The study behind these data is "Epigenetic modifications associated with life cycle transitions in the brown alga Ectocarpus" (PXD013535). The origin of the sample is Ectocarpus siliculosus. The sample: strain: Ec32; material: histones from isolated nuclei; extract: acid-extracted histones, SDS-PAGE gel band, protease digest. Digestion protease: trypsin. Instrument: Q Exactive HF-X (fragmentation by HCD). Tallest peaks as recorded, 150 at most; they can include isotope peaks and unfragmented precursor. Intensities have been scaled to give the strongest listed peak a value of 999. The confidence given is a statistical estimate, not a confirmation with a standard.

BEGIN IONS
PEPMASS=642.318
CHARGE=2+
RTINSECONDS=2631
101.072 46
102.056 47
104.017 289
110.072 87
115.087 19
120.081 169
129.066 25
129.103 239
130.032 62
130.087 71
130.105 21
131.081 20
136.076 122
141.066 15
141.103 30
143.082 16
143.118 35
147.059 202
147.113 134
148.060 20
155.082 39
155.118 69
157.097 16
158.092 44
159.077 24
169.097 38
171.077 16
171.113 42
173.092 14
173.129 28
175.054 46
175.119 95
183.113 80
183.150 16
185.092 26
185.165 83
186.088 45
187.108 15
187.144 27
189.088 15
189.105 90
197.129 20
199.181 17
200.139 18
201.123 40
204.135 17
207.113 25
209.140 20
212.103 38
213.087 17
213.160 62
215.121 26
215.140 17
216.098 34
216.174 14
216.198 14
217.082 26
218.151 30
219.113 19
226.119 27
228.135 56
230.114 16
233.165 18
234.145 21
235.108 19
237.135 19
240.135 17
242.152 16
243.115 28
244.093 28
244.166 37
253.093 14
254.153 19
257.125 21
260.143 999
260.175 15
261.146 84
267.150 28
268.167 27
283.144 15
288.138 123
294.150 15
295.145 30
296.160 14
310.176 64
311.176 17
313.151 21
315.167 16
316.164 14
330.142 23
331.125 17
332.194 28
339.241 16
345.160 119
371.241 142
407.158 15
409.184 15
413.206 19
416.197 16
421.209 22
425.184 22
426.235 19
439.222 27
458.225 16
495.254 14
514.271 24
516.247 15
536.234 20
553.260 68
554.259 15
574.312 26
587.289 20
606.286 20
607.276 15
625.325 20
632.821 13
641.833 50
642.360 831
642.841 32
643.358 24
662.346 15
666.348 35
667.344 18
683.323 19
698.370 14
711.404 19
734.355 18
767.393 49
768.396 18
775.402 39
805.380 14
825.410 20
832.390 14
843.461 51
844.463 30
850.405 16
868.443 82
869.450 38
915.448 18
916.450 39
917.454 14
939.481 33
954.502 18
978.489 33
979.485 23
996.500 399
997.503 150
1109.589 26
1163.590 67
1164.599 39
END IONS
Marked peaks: 101.072 [internal GA-CO] | 102.056 [immonium E] | 129.066 [internal GA] | 129.103 [y1-H2O] | 130.087 [y1-NH3] | 130.105 [y1-H2O isotope] | 136.076 [immonium Y] | 143.118 [internal IG-CO] | 147.059 [a1] | 147.113 [y1] | 148.060 [a1 isotope] | 155.082 [internal AT-H2O] | 171.113 [internal IG] | 173.092 [internal AT] | 187.144 [internal TL-CO] | 197.129 [internal TL-H2O] | 200.139 [internal LN-CO] | 212.103 [internal GAT-H2O] | 215.140 [internal TL] | 216.098 [internal NE-CO] | 228.135 [internal LN] | 230.114 [internal GAT] | 242.152 [internal IGA] | 244.093 [internal NE] | 260.143 [a2] | 261.146 [a2 isotope] | 288.138 [b2] | 310.176 [y2] | 345.160 [b3] | 407.158 [internal NEY] | 416.197 [b4] | 421.209 [y3-H2O] | 439.222 [y3] | 458.225 [internal TLNE] | 536.234 [y4-NH3] | 553.260 [y4] | 554.259 [y4 isotope] | 666.348 [y5] | 767.393 [y6] | 768.396 [y6 isotope] | 868.443 [y7] | 869.450 [y7 isotope] | 939.481 [y8] | 978.489 [y9-H2O] | 979.485 [y9-H2O isotope] | 996.500 [y9] | 997.503 [y9 isotope] | 1109.589 [y10]
Rank 1: C[Propionamide]IGATTLNEYK (prob. 0.90)
Modified residues: propionamide on C1
Chemical formula: C55H90N14O19S
Share of listed intensity explained: 48%
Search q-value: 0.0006
Protein: ATPase (Esi_0017_0095, D7FMK6)
Protein positions: 318-328
Organism: Ectocarpus siliculosus
Stretches of unproven order: none